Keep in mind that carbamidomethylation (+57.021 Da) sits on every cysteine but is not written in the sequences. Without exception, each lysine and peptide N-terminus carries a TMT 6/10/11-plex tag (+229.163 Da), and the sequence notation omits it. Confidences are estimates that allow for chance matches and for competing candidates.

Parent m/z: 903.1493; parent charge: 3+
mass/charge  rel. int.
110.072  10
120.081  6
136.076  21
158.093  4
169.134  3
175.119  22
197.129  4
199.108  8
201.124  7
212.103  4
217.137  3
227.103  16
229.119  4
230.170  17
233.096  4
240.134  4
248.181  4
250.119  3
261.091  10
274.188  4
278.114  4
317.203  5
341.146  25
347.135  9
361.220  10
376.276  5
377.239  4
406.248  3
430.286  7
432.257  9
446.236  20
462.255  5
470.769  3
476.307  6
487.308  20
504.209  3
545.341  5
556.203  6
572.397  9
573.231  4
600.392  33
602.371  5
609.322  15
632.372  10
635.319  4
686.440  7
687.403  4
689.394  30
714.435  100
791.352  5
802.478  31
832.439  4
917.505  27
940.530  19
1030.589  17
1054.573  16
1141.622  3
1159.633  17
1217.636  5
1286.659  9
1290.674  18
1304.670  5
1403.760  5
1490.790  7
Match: SLGINPENYSLMEIDLGSLASVR (very high)
Molecular formula: C115[13C]4H196N29[15N]O39S; Calculated monoisotopic mass: 2706.4101 Da; Precursor mass error: +5.9 ppm; Intensity explained: 81%; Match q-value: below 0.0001; Measured neutral mass: 2706.426 Da
Fragment matches: 175.119: y1; 274.188: y2; 361.220: y3; 432.257: y4; 545.341: y5; 632.372: y6; 689.394: y7; 802.478: y8; 917.505: y9; 1030.589: y10; 1159.633: y11; 1290.674: y12; 1403.760: y13; 1490.790: y14; 317.203: b1; 430.286: b2; 487.308: b3; 600.392: b4; 714.435: b5; 940.530: b7; 1054.573: b8; 1217.636: b9; 1304.670: b10; 158.093: y1-NH3; 1141.622: y11-H2O; 1286.659: b10-H2O; 572.397: a4; 686.440: a5; 199.108: internal PE-CO; 201.124: internal SL; 212.103: internal NP; 227.103: internal PE; 229.119: internal ID; 233.096: internal ME-CO; 250.119: internal NY-CO; 261.091: internal ME; 278.114: internal NY; 341.146: internal NPE; 504.209: internal PENY; 136.076: imm Y; 230.170: whole tag

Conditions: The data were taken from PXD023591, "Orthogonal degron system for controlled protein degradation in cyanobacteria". Organism: Synechococcus elongatus PCC 7942 = FACHB-805. Sample conditions: strain: PCC 7942; method: TMT labelling, nanoLC-MS/MS Q Exactive HF-X, HCD DDA; mixed conditions: uninduced, 2 h induced, 4 h induced degron system (3 replicates each). Digestion of the proteins employed trypsin.